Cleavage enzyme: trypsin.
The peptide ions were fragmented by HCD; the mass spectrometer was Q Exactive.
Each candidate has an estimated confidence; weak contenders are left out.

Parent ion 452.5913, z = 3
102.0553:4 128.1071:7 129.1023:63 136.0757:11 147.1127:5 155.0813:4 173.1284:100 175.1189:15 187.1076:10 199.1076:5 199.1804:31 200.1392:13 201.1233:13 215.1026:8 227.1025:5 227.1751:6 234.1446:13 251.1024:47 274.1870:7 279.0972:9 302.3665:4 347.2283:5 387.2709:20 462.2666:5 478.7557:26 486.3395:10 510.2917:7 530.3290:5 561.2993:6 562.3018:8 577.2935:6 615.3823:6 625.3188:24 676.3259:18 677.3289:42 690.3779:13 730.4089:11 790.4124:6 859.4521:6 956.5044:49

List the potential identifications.
SIAKPEDEVLVR
Confidence: confident, 99%
Lower-ranked matches: none

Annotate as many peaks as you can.
102.0553 [immonium E] | 173.1284 [a2] | 175.1189 [y1] | 199.1076 [internal PE-28] | 200.1392 [internal AK] | 201.1233 [b2] | 227.1025 [internal PE] | 274.1870 [y2] | 387.2709 [y3] | 478.7557 [y8^2] | 486.3395 [y4] | 615.3823 [y5] | 730.4089 [y6] | 859.4521 [y7] | 956.5044 [y8]